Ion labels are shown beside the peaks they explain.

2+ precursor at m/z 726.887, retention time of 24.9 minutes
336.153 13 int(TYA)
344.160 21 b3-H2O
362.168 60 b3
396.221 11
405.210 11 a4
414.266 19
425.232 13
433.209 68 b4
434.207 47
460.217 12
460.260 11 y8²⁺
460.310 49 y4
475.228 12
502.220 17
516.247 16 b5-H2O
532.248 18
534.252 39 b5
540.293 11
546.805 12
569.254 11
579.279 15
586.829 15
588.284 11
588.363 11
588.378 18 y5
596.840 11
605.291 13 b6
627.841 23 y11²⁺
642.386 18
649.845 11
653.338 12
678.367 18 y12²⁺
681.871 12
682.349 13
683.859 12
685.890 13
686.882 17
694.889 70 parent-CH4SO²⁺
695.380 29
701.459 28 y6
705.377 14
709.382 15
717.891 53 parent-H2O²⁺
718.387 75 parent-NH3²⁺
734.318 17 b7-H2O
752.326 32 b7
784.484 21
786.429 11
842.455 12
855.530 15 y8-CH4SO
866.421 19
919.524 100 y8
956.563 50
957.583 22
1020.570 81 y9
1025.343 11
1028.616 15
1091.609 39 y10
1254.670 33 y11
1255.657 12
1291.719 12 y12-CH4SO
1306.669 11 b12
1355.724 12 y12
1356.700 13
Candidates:
1) PTYATAM[+15.9949]LQSLLK (confidence 99%)
Modifications: oxidation on M7
Intensity explained: 61%
From protein: Unconventional myosin-VI (MYO6, Q9UM54)
Measured neutral mass: 1451.759 Da

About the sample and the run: Sample from Homo sapiens. Conditions of this sample: strain: NCI-H295R; treatment: control IgG pull-down; extract: immunoprecipitation. Protease for the digest: trypsin. For these measurements the instrument was Bruker Daltonics timsTOF series.